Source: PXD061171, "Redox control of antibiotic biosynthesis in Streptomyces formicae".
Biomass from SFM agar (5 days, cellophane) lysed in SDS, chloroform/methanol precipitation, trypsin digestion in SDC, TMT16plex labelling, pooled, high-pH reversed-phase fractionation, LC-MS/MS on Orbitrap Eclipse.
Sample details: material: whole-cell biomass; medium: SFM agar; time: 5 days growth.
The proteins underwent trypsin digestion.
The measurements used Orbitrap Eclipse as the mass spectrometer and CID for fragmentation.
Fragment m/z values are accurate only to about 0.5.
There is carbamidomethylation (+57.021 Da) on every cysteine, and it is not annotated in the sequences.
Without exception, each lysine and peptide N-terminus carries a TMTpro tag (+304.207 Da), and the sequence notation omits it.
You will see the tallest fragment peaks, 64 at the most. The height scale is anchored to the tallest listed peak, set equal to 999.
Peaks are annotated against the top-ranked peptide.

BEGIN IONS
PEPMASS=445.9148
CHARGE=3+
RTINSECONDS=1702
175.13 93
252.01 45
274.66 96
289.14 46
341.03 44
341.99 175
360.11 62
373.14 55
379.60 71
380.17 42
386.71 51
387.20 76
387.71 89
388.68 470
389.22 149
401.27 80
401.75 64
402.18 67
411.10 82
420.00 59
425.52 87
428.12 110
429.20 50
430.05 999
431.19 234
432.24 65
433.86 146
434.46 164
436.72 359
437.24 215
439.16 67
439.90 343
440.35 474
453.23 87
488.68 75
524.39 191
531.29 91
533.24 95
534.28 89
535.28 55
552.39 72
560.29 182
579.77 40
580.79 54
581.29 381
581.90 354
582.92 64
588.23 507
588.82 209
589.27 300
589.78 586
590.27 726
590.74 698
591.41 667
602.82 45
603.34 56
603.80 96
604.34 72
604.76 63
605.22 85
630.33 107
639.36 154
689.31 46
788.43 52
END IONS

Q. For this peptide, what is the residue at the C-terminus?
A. It is arginine (R).

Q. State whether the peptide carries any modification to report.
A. No modifications to list.

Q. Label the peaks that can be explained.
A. y1 = 175.13 | b2²⁺ = 274.66 | y2 = 289.14 | y3 = 360.11 | b4²⁺ = 388.68 | p-H2O³⁺ = 439.90 | b5²⁺ = 453.23 | b7²⁺ = 524.39 | b2-NH3 = 531.29 | y5 = 560.29 | b8²⁺ = 581.29 | b3-NH3 = 630.33 | y6 = 689.31 | y7 = 788.43

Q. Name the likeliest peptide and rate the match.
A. SRVEEAANR (confidence 0.99)